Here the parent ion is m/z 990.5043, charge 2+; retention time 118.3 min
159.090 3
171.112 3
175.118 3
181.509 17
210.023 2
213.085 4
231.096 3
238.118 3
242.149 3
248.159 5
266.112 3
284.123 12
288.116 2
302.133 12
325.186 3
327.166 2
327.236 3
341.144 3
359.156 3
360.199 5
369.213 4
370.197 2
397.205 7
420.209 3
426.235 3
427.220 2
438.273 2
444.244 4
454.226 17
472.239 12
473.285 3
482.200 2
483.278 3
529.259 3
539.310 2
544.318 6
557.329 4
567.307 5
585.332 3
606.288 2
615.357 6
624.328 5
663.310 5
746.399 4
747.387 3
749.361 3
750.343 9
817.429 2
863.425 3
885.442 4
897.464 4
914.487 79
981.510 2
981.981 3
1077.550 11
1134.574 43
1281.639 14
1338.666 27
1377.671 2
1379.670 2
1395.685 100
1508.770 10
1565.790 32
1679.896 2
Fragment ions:
int. LG: 171.112
y1: 175.118
b2-H2O: 213.085
b2: 231.096
int. ALG: 242.149
b3-H2O: 284.123
b3: 302.133
y3: 360.199
b4-H2O: 397.205
a5: 444.244
b5-H2O: 454.226
b5: 472.239
y4: 473.285
y5: 544.318
a6: 557.329
b6-H2O: 567.307
b6: 585.332
y6: 615.357
b7-H2O: 624.328
y7: 746.399
y8: 817.429
b10-H2O: 885.442
y9-NH3: 897.464
y9: 914.487
precursor-H2O++: 981.510
precursor-NH3++: 981.981
y10: 1077.550
y11: 1134.574
y12: 1281.639
y13: 1338.666
y14: 1395.685
y15: 1508.770
y16: 1565.790
Assignment: ETALGIGGFGYPAMAAINAR (very high)
Modifications: none
Formula: C88H138N24O26S
Organism: Homo sapiens
Observed mass: 1978.994 Da
Peptide ends: one end was not made by the enzyme
Residues the ladder does not order: E1-T2, N18-A19

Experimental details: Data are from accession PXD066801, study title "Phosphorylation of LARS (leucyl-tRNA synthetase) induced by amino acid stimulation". The sample is from Homo sapiens. Conditions of this sample: strain: HEK293T; material: cells; genotype: overexpression of FLAG-tagged LARS; extract: anti-FLAG affinity purification, in-gel digest of LARS band. For digestion, trypsin was used. Mass spectrometer: Orbitrap Eclipse.